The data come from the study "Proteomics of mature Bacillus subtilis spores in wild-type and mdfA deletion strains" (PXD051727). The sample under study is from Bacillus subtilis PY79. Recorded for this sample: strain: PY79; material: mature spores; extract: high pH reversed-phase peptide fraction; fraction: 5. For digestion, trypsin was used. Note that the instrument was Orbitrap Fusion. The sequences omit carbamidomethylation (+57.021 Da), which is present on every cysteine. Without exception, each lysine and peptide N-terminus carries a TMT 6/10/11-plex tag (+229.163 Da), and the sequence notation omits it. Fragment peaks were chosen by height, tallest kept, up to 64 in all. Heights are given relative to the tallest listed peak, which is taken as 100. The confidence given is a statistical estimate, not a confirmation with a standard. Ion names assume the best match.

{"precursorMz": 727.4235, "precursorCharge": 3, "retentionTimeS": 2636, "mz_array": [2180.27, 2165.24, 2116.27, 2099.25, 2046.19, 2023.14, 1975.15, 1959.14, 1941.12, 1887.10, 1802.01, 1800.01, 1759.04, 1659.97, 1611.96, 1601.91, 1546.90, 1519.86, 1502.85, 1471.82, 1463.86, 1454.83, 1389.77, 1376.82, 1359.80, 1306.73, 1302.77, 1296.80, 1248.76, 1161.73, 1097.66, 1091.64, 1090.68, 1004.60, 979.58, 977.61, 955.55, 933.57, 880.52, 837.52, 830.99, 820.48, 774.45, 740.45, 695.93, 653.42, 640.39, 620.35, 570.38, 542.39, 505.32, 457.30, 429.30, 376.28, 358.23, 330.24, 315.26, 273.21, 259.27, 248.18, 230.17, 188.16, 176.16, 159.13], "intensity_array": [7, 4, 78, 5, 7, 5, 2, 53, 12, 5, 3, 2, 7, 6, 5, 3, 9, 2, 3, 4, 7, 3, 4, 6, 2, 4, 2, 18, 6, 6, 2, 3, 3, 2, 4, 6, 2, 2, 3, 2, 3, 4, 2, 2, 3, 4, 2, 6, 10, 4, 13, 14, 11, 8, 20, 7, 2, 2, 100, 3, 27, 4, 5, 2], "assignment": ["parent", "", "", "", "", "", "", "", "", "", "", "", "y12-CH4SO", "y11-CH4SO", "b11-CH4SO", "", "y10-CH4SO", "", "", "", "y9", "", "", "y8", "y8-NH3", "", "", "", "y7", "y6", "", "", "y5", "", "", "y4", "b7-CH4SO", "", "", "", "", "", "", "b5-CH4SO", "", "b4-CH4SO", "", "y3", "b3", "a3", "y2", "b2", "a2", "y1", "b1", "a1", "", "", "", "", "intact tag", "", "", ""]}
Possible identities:
#1 QVLM[Oxidation]SQSALKDEK (0.99)
PTMs: oxidation on M4; Molecular formula: C86[13C]12H169N20[15N]3O29S; Theoretical neutral mass: 2179.2491 Da; Share of listed intensity explained: 35%; Bonds covered: 12 of 12; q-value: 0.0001; Stretches of unproven order: none